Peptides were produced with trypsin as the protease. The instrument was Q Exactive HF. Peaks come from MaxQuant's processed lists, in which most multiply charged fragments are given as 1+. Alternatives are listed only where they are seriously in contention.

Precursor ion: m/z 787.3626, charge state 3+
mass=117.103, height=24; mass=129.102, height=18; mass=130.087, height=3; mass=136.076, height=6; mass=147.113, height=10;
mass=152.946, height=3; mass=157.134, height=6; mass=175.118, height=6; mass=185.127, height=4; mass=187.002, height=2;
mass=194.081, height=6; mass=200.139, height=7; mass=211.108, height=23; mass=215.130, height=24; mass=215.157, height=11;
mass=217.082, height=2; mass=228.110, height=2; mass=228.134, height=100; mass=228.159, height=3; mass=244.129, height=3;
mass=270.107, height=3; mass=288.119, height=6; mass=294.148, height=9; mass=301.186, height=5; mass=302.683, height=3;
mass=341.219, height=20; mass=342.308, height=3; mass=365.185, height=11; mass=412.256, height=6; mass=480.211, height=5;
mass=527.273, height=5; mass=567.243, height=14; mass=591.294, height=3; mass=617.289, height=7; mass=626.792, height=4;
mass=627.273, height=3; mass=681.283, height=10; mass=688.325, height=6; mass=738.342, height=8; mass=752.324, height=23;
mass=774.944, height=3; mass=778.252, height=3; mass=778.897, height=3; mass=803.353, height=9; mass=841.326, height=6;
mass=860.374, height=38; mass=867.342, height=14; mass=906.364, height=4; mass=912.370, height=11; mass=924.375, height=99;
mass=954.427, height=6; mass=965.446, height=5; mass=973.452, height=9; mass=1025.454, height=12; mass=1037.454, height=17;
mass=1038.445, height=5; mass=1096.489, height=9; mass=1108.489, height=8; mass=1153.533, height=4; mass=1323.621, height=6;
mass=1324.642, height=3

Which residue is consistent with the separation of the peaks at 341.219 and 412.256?
It works out to 71.037, which fits alanine (A) (residue mass 71.037).

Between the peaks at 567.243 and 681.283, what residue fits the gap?
Observed 114.040, residue mass 114.043, matched to asparagine (N).

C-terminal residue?
That is lysine (K).

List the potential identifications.
VQLADKYM[Oxidation]SEAALGDANSDAM[Oxidation]K
Est. probability: 0.99

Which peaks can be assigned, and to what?
228.134 (b2) | 924.375 (y9) | 860.374 (y9-CH4SO) | 752.324 (y7) | 211.108 (b2-NH3) | 341.219 (b3) | 129.102 (y1-H2O) | 1037.454 (y10) | 867.342 (y8) | 567.243 (y5) | 1025.454 (b20-NH3²⁺) | 365.185 (y3) | 681.283 (y6) | 147.113 (y1) | 973.452 (y10-CH4SO) | 803.353 (y8-CH4SO) | 294.148 (y2) | 1108.489 (y11) | 200.139 (a2) | 617.289 (y6-CH4SO) | 288.119 (int SEA) | 1323.621 (b12) | 136.076 (immonium Y) | 412.256 (b4) | 688.325 (y7-CH4SO) | 157.134 (int LA-CO) | 480.211 (y4) | 527.273 (b5) | 301.186 (y3-CH4SO) | 906.364 (y9-H2O) | 626.792 (b11²⁺) | 185.127 (int LA) | 130.087 (y1-NH3) | 270.107 (int SEA-H2O) | 244.129 (int DK) | 217.082 (int SE)